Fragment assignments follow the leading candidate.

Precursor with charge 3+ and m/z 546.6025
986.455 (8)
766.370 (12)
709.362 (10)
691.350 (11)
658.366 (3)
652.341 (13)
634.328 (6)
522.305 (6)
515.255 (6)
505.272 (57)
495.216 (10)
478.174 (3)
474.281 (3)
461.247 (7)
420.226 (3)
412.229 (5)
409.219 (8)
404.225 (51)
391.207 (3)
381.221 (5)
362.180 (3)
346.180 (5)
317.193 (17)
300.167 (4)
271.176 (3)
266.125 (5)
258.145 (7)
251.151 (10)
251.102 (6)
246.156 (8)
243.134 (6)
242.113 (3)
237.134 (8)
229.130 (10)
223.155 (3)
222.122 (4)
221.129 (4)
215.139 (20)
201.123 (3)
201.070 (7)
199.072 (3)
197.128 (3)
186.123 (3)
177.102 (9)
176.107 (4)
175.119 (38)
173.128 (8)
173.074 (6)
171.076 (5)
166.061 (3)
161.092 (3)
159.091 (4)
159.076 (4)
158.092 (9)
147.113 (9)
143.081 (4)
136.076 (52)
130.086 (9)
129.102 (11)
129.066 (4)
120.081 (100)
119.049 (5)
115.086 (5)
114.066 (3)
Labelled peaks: y1 +R at 175.119 | y2 +A at 246.156 | y3 +A at 317.193 | y4 +S at 404.225 | y5 +T at 505.272 | y6 +F at 652.341 | y7 +G at 709.362 | b4 at 409.219 | b5 +L at 522.305 | b7 +ED at 766.370 | b9 +YG at 986.455 | y1-NH3 at 158.092 | y2-NH3 at 229.130 | y3-NH3 at 300.167 | y6-H2O at 634.328 | y7-H2O at 691.350 | y7-H2O²⁺ at 346.180 | b4-H2O at 391.207 | int. AA-CO at 115.086 | int. AA at 143.081 | int. SA at 159.076 | int. TV-CO at 173.128 | int. TV at 201.123 | int. LE-CO at 215.139 | int. HL-CO at 223.155 | int. VH at 237.134 | int. LE at 243.134 | int. HL at 251.151 | int. HLED at 495.216 | imm F at 120.081 | imm Y at 136.076
Top candidate: ATVHLEDYGFTSAAR
Estimated probability: 99%
Molecular formula: C72H108N20O24
Explained intensity: 76%
Backbone bonds with an ion: 10 of 14
From protein: Isoleucine--tRNA ligase (ileS, A0A0B6AVD3)
Position in protein: 689-703
Neutral mass: 1636.786 Da

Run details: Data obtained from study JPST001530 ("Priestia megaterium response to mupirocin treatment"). The biological source of the sample is Priestia megaterium NBRC 15308 = ATCC 14581. Experimental condition: strain: NBRC 15308 (ATCC 14581). The peptides result from digestion with trypsin. The spectra were recorded on Q Exactive.